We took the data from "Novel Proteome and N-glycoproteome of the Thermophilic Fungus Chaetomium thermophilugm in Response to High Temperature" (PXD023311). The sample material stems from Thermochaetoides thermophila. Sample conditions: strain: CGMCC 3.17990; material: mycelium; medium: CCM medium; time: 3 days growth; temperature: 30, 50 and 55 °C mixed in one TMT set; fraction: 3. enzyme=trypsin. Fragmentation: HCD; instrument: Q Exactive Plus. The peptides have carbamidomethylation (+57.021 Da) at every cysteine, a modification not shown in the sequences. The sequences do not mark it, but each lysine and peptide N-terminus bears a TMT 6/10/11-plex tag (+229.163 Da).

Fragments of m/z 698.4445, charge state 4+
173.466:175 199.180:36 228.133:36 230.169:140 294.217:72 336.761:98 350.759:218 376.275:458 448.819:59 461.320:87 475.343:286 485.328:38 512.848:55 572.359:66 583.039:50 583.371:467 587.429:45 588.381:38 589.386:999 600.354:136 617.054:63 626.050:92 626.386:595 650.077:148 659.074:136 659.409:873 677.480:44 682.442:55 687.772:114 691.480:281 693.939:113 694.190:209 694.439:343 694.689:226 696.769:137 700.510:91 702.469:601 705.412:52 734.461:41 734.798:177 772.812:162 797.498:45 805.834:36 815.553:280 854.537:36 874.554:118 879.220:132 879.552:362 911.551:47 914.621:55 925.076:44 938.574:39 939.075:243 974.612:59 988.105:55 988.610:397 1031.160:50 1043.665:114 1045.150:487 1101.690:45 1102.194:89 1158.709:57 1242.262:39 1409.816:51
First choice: KIPVQKPGPDEVLINVK (confidence 0.99)
Mods: only the fixed ones
Elemental formula: C118[13C]16H228N26[15N]4O32
Monoisotopic mass: 2789.7554 Da
Intensity explained: 79%
Bond coverage: 12 of 16
From protein: alcohol dehydrogenase (CTHT_0004620, G0RXX4)
Organism: Chaetomium thermophilum
What each peak is:
ion	m/z
y3	589.39
b12^3	659.41
y4	702.47
b11^3	626.39
b13^2	1045.15
b10^3	583.37
y1	376.28
b12^2	988.61
precursor-NH3^4 iso1	694.44
y2	475.34
b6^2	691.48
y5	815.55
b11^2	939.08
precursor-NH3^4 iso2	694.69
b2^2	350.76
precursor-NH3^4	694.19
b14^3	734.80
b15^3	772.81
intact tag	230.17
b10^2	874.55
y7	1043.67
precursor-H2O^4	693.94
b2	700.51
b14^2 iso1	1102.19
b6^3	461.32
b1^2	294.22
y3-NH3	572.36
b4^2	448.82
b5^2	512.85
internal-PVQK	682.44
y6	914.62
y11^2	705.41
y11	1409.82
b14^2	1101.69
b1	587.43
b16^3	805.83
internal-VQ	228.13